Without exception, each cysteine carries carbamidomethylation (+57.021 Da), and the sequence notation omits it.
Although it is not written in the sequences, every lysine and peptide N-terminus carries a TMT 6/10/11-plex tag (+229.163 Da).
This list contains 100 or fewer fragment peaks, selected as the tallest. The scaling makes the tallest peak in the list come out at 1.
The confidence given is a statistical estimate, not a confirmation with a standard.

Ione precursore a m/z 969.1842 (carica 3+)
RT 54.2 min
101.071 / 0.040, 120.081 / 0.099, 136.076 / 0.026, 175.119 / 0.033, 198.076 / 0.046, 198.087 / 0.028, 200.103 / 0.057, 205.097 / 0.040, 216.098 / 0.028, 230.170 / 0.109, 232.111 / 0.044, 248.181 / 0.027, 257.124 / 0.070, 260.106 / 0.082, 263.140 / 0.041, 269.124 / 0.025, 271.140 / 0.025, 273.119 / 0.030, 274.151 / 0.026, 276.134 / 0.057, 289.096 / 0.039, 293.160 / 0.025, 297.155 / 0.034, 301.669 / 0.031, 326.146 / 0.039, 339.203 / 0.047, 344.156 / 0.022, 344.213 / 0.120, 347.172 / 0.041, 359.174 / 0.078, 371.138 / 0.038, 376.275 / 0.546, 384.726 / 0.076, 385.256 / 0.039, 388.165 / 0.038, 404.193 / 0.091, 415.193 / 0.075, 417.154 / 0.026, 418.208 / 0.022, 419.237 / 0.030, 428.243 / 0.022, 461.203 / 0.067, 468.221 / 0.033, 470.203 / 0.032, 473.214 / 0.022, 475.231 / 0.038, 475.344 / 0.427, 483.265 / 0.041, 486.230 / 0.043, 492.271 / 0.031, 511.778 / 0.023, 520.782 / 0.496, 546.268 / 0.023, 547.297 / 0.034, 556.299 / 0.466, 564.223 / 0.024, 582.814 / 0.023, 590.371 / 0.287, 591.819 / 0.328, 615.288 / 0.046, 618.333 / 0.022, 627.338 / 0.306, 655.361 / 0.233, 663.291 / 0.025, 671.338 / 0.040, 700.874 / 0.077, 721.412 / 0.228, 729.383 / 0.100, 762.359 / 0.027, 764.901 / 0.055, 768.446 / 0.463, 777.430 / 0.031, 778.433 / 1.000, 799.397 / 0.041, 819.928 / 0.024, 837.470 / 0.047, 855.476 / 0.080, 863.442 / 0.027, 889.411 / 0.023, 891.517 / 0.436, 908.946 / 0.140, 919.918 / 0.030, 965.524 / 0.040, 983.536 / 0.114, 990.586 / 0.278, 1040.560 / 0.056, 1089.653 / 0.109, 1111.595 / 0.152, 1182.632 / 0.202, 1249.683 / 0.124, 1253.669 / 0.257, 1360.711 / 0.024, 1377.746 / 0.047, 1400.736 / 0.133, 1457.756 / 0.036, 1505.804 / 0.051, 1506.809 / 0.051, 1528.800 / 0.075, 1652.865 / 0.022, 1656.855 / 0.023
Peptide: NPDVISQGAAAFGAQCVVLGMDVK (99%)
Mods: only the fixed ones | Calculated monoisotopic mass: 2904.5243 Da | Bond coverage: 21 of 23 | Precursor neutral mass: 2904.531 Da | Order not shown by the fragments: P2-V4
Ions assigned: y1 = 376.275, y2 = 475.344, y3 = 590.371, y4 = 721.412, y5 = 778.433, y6 = 891.517, y7 = 990.586, y8 = 1089.653, y9 = 1249.683, y10 = 1377.746, y12 = 1505.804, y13 = 1652.865, b1 = 344.213, b4 = 655.361, b5 = 768.446, b6 = 855.476, b7 = 983.536, b8 = 1040.560, b9 = 1111.595, b10 = 1182.632, b11 = 1253.669, b12 = 1400.736, b13 = 1457.756, b14 = 1528.800, b15 = 1656.855, y10-NH3 = 1360.711, b6-H2O = 837.470, b7-H2O = 965.524, SQ-H2O internal = 198.087, AQ internal = 200.103, FG internal = 205.097, SQ internal = 216.098, CV-CO internal = 232.111, QGA internal = 257.124, CV internal = 260.106, GAAA internal = 271.140, SQG internal = 273.119, AFG internal = 276.134, QC internal = 289.096, SQGA internal = 344.156, AAFG internal = 347.172, CVV internal = 359.174, QCV internal = 388.165, FGAQ internal = 404.193, GAQC internal = 417.154, imm Q = 101.071, imm F = 120.081, tag ion = 230.170, y12 isotope = 1506.809

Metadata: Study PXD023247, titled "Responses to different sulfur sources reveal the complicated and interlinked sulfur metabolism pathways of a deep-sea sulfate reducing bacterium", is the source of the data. Organism of origin: Oceanidesulfovibrio marinus. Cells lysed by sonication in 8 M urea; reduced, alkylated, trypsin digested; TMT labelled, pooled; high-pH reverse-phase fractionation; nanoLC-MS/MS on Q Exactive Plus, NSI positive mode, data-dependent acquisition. The sample: run type: fraction series; strain: CS1; material: cells. The sample was digested using trypsin. Acquisition details: instrument Q Exactive Plus, fragmentation HCD.